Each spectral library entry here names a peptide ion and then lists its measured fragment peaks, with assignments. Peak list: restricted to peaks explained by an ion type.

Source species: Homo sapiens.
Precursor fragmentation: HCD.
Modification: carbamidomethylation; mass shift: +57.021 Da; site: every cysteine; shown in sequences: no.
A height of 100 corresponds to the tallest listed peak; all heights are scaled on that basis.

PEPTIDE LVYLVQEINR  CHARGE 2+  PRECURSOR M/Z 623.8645
758.417 = 100 (y6)
1034.567 = 91 (y8)
659.350 = 87 (y5)
185.165 = 79 (a2)
376.224 = 63 (b3)
213.160 = 52 (b2)
871.504 = 47 (y7)
136.076 = 32 (Y immonium)
249.160 = 32 (int. YL-CO)
277.155 = 31 (int. YL)
531.288 = 29 (y4)
489.310 = 25 (b4)
402.248 = 18 (y3)
289.163 = 14 (y2)
461.315 = 13 (a4)
175.120 = 11 (y1)
642.328 = 9 (y5-NH3)
641.342 = 8 (y5-H2O)
588.376 = 8 (b5)
263.140 = 4 (int. VY)
517.784 = 3 (y8++)
475.296 = 3 (int. VYLV)
1017.541 = 3 (y8-NH3)
228.135 = 2 (int. VQ)
Confidence in the match: 99%

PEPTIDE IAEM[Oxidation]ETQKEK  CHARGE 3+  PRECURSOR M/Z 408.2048
86.097 = 100 (L/I immonium)
555.261 = 61 (y9++)
523.263 = 19 (y9-CH4SO++)
129.102 = 19 (y1-H2O)
519.743 = 16 (y8++)
510.737 = 14 (y8-H2O++)
157.134 = 13 (a2)
147.113 = 12 (y1)
455.222 = 12 (y7++)
185.129 = 8 (b2)
201.087 = 7 (int. AE)
762.400 = 7 (y6)
102.055 = 7 (E immonium)
173.092 = 7 (int. AE-CO)
130.087 = 6 (y1-NH3)
633.358 = 5 (y5)
909.436 = 5 (y7)
487.742 = 4 (y8-CH4SO++)
404.252 = 3 (y3)
845.435 = 3 (y7-CH4SO)
276.155 = 3 (y2)
423.220 = 3 (y7-CH4SO++)
101.072 = 3 (Q immonium)
546.754 = 3 (y9-NH3++)
532.309 = 3 (y4)
277.086 = 3 (int. EM[Oxidation])
546.256 = 2 (y9-H2O++)
258.145 = 2 (y2-H2O)
348.120 = 2 (int. AEM[Oxidation])
259.076 = 2 (int. EM[Oxidation]-H2O)
Confidence in the match: 99%

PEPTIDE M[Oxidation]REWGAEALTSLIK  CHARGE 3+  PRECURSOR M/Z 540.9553
561.361 = 100 (y5)
676.286 = 87 (b5)
747.323 = 83 (b6)
745.481 = 80 (y7)
674.448 = 73 (y6)
876.368 = 48 (b7)
147.113 = 38 (y1)
438.688 = 34 (b7++)
338.647 = 33 (b5++)
874.528 = 32 (y8)
947.406 = 32 (b8)
460.313 = 28 (y4)
201.087 = 26 (int. AE)
129.102 = 24 (y1-H2O)
260.197 = 21 (y2)
130.086 = 19 (y1-NH3)
374.168 = 19 (b6++)
619.265 = 18 (b4)
173.092 = 17 (int. AE-CO)
201.124 = 17 (int. SL)
157.134 = 17 (int. AL-CO)
199.181 = 16 (int. LI-CO)
683.325 = 16 (b6-CH4SO)
856.524 = 15 (y8-H2O)
187.145 = 14 (y3++)
474.204 = 13 (b8++)
719.329 = 13 (a6)
129.066 = 13 (int. GA)
215.140 = 12 (int. LT)
302.171 = 12 (int. LTS)
415.255 = 12 (int. LTSL)
159.092 = 10 (W immonium)
185.129 = 9 (int. AL)
173.129 = 9 (int. SL-CO)
373.280 = 9 (y3)
284.160 = 9 (int. LTS-H2O)
227.176 = 8 (int. LI)
337.727 = 7 (y6++)
Confidence in the match: 99%

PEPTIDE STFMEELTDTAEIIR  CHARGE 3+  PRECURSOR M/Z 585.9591
120.082 = 100 (F immonium)
530.335 = 93 (y4)
601.372 = 81 (y5)
817.448 = 69 (y7)
702.422 = 56 (y6)
189.089 = 46 (b2)
918.495 = 45 (y8)
161.093 = 39 (a2)
401.290 = 39 (y3)
175.121 = 36 (y1)
318.148 = 32 (b3-H2O)
251.123 = 24 (int. FM-CO)
288.205 = 24 (y2)
390.136 = 23 (int. MEE)
336.159 = 22 (b3)
900.486 = 20 (y8-H2O)
171.078 = 18 (b2-H2O)
725.287 = 18 (b6)
217.084 = 17 (int. TD)
799.440 = 17 (y7-H2O)
261.092 = 16 (int. ME)
102.056 = 16 (E immonium)
104.054 = 15 (M immonium)
279.119 = 15 (int. FM)
215.141 = 15 (int. LT)
259.094 = 13 (int. EE)
707.276 = 11 (b6-H2O)
199.073 = 11 (int. TD-H2O)
408.162 = 10 (int. FME)
537.206 = 10 (int. FMEE)
314.172 = 10 (int. AEI)
596.245 = 10 (b5)
145.098 = 9 (int. TA-CO)
233.098 = 9 (int. ME-CO)
271.177 = 9 (y2-NH3)
173.094 = 8 (int. TA)
450.744 = 8 (y8-H2O++)
838.371 = 8 (b7)
1013.577 = 7 (y9-H2O)
1142.613 = 7 (y10-H2O)
467.200 = 7 (b4)
197.131 = 7 (int. LT-H2O)
249.125 = 6 (int. TF)
201.089 = 6 (int. AE)
Confidence in the match: 99%

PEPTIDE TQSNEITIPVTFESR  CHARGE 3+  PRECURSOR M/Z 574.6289
835.432 = 100 (y7)
639.311 = 60 (y5)
169.134 = 29 (int. PV-CO)
738.379 = 27 (y6)
197.129 = 21 (int. PV)
262.150 = 19 (y2)
560.235 = 17 (b5)
120.081 = 12 (F immonium)
538.261 = 11 (y4)
230.113 = 10 (b2)
756.355 = 10 (b7-H2O)
331.124 = 9 (int. SNE)
175.119 = 9 (y1)
215.139 = 7 (int. IT)
391.194 = 7 (y3)
298.176 = 6 (int. PVT)
1049.569 = 6 (y9)
543.209 = 3 (b5-NH3)
409.214 = 3 (y7-H2O++)
521.238 = 3 (y4-NH3)
249.125 = 3 (int. TF)
720.368 = 3 (y6-H2O)
201.124 = 3 (int. VT)
431.189 = 2 (b4)
202.082 = 2 (int. SN)
313.113 = 2 (int. SNE-H2O)
1387.721 = 2 (y12-H2O)
542.222 = 2 (b5-H2O)
280.165 = 2 (int. PVT-H2O)
221.129 = 2 (int. TF-CO)
378.165 = 2 (int. TFE)
414.161 = 2 (b4-NH3)
Confidence in the match: 99%